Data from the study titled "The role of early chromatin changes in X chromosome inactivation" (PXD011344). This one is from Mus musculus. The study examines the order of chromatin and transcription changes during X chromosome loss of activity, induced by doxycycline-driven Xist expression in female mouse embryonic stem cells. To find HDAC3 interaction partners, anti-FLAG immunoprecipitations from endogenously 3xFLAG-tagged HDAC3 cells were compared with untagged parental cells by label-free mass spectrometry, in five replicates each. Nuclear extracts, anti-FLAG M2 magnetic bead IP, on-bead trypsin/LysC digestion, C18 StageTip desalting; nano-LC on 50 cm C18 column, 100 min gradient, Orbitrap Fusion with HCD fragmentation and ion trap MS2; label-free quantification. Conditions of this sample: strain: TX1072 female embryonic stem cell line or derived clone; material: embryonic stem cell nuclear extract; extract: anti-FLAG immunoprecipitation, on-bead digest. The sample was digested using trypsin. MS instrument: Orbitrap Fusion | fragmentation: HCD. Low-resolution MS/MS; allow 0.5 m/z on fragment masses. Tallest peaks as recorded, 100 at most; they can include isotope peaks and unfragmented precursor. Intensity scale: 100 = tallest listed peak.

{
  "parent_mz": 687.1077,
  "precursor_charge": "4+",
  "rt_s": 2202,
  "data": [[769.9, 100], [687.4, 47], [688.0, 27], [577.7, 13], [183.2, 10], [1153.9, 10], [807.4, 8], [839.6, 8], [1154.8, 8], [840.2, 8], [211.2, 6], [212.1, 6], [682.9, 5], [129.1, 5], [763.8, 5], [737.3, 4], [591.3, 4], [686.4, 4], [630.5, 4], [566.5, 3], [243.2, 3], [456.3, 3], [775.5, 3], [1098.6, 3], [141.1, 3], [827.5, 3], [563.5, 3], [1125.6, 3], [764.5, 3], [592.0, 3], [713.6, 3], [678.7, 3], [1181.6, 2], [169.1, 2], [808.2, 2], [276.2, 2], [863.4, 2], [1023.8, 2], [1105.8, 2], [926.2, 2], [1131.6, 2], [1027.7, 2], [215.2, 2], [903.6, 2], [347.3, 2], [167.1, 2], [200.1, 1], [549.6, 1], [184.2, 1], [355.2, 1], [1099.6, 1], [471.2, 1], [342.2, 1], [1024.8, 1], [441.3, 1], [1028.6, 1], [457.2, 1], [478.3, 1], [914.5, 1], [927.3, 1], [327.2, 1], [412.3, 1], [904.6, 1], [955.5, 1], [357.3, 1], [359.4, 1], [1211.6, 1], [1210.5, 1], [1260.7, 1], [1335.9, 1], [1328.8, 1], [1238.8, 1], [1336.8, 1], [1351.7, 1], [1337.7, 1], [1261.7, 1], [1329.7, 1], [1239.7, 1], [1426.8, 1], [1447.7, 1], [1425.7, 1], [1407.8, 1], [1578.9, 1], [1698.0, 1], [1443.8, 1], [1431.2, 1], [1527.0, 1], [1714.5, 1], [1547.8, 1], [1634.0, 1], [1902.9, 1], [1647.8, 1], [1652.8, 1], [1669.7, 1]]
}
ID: ASAPLPYGGPR(me2)GPAPFPEKNEQPPSR [30%]
Fragment assignments:
769.9,y21^3
1153.9,y21^2
807.4,y22^3
839.6,y23^3
737.3,y20^3
591.3,y10^2
456.3,y4
141.1,b2-18
827.5,y7
1181.6,y10
863.4,y24^3
1023.8,y19^2
457.2,y4 13C